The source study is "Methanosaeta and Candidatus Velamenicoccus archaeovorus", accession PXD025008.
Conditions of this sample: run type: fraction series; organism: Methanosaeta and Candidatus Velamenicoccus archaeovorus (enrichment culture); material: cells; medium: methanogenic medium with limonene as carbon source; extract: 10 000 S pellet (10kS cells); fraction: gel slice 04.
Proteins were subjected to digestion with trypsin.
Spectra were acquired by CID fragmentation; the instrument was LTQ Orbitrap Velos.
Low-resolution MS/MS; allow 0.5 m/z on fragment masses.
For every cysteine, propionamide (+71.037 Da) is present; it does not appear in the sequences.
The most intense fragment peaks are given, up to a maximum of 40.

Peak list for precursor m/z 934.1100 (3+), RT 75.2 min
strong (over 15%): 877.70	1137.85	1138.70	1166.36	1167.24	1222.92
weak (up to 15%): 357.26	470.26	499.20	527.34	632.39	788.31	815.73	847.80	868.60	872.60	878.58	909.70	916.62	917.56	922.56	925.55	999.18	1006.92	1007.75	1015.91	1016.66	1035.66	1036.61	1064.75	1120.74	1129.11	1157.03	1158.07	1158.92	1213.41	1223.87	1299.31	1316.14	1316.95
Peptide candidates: {"GLWIGPFPDGFMHEEWLGVAGQGDGK": 0.90}
Mods: none; Elemental formula: C130H182N32O36S; Precursor error: -1.2 ppm; Bond coverage: 11 of 25
Peak labels:
b3+	357.26
b4+	470.26
b5+	527.34
y7+	632.39
y9+	788.31
b8+	868.60
y24+++	877.70
y19++	1015.91
b18++	1035.66
b20++	1120.74
y21++	1137.85
y22-H2O++	1157.03
y22++	1166.36
y23++	1222.92
b24++	1299.31